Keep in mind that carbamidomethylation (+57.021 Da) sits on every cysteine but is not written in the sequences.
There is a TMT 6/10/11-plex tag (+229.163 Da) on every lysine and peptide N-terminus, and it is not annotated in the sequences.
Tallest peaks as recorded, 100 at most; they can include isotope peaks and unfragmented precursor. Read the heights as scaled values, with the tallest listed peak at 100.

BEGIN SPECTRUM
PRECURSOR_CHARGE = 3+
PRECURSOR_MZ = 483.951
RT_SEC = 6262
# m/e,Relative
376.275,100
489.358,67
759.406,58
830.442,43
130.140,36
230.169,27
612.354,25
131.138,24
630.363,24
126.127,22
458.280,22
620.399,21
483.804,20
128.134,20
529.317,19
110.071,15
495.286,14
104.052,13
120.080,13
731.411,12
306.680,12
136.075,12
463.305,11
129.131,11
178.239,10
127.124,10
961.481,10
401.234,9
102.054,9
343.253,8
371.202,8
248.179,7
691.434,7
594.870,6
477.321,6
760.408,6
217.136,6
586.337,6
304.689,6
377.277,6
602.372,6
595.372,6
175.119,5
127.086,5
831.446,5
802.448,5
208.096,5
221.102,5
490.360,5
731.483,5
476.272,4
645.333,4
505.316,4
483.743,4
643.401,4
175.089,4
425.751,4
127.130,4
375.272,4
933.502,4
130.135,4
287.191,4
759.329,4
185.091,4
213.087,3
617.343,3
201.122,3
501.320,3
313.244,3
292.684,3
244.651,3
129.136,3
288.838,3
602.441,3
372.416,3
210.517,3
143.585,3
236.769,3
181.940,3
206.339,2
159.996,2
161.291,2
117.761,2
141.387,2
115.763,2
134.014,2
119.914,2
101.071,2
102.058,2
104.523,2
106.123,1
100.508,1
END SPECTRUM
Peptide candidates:
1) IDATEAMIK | 99%
Theoretical neutral mass: 1448.8314 Da
Share of listed intensity explained: 68%
Cleavages seen: 8 of 8
Species: Felis catus
Observed mass: 1448.831 Da
Identified fragments: 376.275 -> y1, 489.358 -> y2, 620.399 -> y3, 691.434 -> y4, 343.253 -> b1, 458.280 -> b2, 529.317 -> b3, 630.363 -> b4, 759.406 -> b5, 830.442 -> b6, 961.481 -> b7, 612.354 -> b4-H2O, 501.320 -> a3, 602.372 -> a4, 731.411 -> a5, 802.448 -> a6, 102.054 -> imm(E), 104.052 -> imm(M), 230.169 -> whole tag, 126.127 -> reporter, 127.124 -> reporter, 127.130 -> reporter, 128.134 -> reporter, 129.131 -> reporter, 129.136 -> reporter, 130.135 -> reporter, 130.140 -> reporter, 131.138 -> reporter, 377.277 -> y1+i, 490.360 -> y2+i, 760.408 -> b5+i, 831.446 -> b6+i

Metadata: Sample organism: Felis catus. The sample: material: kidney cortex. Proteins were digested with trypsin. Which instrument? Orbitrap Fusion Lumos.